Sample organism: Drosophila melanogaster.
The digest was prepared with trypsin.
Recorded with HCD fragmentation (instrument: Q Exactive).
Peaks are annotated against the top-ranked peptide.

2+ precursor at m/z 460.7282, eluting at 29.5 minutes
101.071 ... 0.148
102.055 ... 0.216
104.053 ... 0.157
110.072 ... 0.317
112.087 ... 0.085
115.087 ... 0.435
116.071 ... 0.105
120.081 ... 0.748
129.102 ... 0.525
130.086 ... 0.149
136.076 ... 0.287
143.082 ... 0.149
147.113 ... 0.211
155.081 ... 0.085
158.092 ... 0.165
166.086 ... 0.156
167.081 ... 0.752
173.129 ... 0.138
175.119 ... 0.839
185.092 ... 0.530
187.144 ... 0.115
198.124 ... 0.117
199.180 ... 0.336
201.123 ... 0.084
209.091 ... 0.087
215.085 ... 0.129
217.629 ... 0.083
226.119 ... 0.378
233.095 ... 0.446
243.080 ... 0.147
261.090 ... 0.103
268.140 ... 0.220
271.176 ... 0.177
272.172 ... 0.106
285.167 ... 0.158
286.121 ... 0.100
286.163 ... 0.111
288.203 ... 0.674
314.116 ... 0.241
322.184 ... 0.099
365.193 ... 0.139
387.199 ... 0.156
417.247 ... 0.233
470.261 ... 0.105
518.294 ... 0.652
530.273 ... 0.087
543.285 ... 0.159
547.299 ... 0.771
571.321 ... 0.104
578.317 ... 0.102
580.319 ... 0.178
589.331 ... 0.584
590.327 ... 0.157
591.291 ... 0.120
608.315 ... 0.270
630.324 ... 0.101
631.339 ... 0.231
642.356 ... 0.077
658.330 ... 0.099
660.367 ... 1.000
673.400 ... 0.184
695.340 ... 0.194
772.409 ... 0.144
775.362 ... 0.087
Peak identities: 175.119 (y(1) +R), 288.203 (y(2) +I), 417.247 (y(3) +E), 518.294 (y(4) +T), 589.331 (y(5) +A), 660.367 (y(6) +A), 261.090 (b(2) +EM), 158.092 (y(1)-NH3), 271.176 (y(2)-NH3), 571.321 (y(5)-H2O), 286.163 (y(5)-H2O²⁺), 642.356 (y(6)-H2O), 387.199 (y(7)-H2O²⁺), 243.080 (b(2)-H2O), 314.116 (b(3)-H2O), 102.055 (a(1)), 233.095 (a(2)), 104.053 (Imm-M), 112.087 (Imm-R-NH3)
Potential peptides: {"EMAATEIR": "secure"}
Modified residues: none
Chemical formula: C37H65N11O14S
Explained intensity: 38%
Bond coverage: 6 of 7
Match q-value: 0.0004
Precursor neutral mass: 919.442 Da
Order not fixed by the main ion series: E1-M2